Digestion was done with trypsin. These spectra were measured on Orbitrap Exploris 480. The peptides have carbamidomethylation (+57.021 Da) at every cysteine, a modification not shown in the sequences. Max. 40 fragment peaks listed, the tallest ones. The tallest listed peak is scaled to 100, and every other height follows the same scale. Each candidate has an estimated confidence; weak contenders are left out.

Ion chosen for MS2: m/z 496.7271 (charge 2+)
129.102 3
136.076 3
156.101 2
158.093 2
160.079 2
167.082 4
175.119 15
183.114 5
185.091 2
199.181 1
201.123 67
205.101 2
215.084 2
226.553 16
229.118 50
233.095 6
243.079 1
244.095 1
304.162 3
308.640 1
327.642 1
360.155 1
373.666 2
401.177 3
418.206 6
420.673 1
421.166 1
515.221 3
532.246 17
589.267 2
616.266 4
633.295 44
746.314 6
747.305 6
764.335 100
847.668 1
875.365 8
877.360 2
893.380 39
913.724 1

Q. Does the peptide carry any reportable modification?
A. Modifications to report: none.

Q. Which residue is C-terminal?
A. R = arginine.

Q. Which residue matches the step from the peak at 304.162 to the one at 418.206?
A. The spacing of 114.044 matches asparagine (N), whose residue mass is 114.043.

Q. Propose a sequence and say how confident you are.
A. VEMTNNER
Posterior probability: 99%

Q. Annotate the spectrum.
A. y1-NH3 (158.09), y1 (175.12), a2 (201.12), internal MT-CO (205.10), internal MT-H2O (215.08), b2 (229.12), internal MT (233.10), internal NE (244.10), y2 (304.16), y5-NH3++ (308.64), b3 (360.16), y6-H2O++ (373.67), y3-NH3 (401.18), y3 (418.21), y4-NH3 (515.22), y4 (532.25), y5-NH3 (616.27), y5 (633.30), y6-NH3 (747.31), y6 (764.34), y7-H2O (875.37), y7 (893.38)

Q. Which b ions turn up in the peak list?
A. b2 and b3.

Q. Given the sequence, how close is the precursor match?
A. A theoretical m/z of 496.7269 puts the error at +0.4 ppm.

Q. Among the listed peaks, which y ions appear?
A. y1, y2, y3, y4, y5, y6 and y7.